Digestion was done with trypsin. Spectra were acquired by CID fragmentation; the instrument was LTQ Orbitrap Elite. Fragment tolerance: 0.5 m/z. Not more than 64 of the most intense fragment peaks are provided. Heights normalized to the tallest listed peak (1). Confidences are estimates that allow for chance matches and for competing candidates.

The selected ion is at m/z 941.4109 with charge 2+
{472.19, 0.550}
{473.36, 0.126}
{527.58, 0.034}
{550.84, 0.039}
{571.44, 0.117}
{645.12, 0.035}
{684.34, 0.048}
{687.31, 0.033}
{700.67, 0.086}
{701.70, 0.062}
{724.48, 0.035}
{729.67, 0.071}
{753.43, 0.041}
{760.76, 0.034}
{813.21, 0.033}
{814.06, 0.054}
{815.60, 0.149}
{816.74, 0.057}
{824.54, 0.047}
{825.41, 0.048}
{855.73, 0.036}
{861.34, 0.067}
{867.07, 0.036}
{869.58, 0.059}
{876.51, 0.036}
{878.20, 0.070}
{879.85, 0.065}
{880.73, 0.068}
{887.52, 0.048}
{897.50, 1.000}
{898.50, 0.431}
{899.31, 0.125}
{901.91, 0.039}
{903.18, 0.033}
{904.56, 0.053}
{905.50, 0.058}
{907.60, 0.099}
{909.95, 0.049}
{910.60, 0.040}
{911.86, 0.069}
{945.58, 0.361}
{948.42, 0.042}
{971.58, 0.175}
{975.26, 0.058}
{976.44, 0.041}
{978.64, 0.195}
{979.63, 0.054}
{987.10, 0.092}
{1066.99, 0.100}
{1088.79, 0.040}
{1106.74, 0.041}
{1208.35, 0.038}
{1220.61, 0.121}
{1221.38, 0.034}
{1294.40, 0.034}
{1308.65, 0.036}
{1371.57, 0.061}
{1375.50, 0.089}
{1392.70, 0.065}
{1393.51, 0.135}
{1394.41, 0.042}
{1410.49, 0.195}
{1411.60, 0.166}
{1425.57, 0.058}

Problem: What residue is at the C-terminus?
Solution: Arginine, R.

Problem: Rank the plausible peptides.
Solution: {"SDEDSQNQYDEVPLSR": 0.99}

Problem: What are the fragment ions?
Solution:
y4: 472.19
y5: 571.44
y6: 700.67
y7: 815.60
y8: 978.64
y9: 1106.74
y10: 1220.61
b8: 904.56
b12: 1410.49
b6-NH3: 645.12
b11-NH3: 1294.40
b12-H2O: 1392.70
b12-NH3: 1393.51
y4 iso1: 473.36
y7 iso1: 816.74
y8 iso1: 979.63
b12-NH3 iso1: 1394.41
b12 iso1: 1411.60

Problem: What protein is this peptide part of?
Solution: J domain-containing protein (CFC21_011694, A0A9R1DNR5, Triticum aestivum), residues 744 to 759 (shared; other genes: 2).

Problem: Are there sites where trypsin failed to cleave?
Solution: No missed cleavages.